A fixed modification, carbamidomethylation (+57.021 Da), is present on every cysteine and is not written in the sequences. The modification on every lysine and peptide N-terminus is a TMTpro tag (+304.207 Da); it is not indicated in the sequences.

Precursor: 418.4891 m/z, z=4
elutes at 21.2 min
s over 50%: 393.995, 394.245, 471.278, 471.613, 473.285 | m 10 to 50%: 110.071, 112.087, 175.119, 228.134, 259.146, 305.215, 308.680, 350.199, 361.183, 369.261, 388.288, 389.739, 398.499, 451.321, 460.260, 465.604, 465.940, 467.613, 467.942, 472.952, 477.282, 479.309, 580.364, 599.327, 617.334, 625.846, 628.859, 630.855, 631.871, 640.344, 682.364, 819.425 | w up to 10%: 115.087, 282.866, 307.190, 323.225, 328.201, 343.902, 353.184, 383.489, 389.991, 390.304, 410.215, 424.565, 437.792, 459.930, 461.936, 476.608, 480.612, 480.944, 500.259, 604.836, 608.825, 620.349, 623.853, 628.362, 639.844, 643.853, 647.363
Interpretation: KHT[Phospho]VRGER (99%)
Modifications: phosphorylation on T3; Precursor error: -0.1 ppm; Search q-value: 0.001; Neutral mass: 1669.927 Da; Stretches of unproven order: G6-E7
Annotated peaks: {"Imm-H": 110.071, "Imm-R-NH3": 112.087, "y1": 175.119, "y4++": 259.146, "intact tag": 305.215, "y5++": 308.680, "y6-H3PO4++": 350.199, "y3": 361.183, "b1++": 369.261, "precursor-H3PO4++++": 393.995, "precursor-H3PO4++++ iso1": 394.245, "b2++": 437.792, "b3-H3PO4++": 479.309, "y4-NH3": 500.259, "y5-NH3": 599.327}

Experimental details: Sampled organism(s): Homo sapiens. Conditions of this sample: strain: HEC-50B; material: cells; time: 12 days culture; extract: phosphopeptides (Fe-NTA enrichment); mixed conditions: wild type and MAPK14 knockout, 2D monolayer and 3D spheroid; fraction: 2. Digested with trypsin. Run on Orbitrap Exploris 480, fragmented with HCD.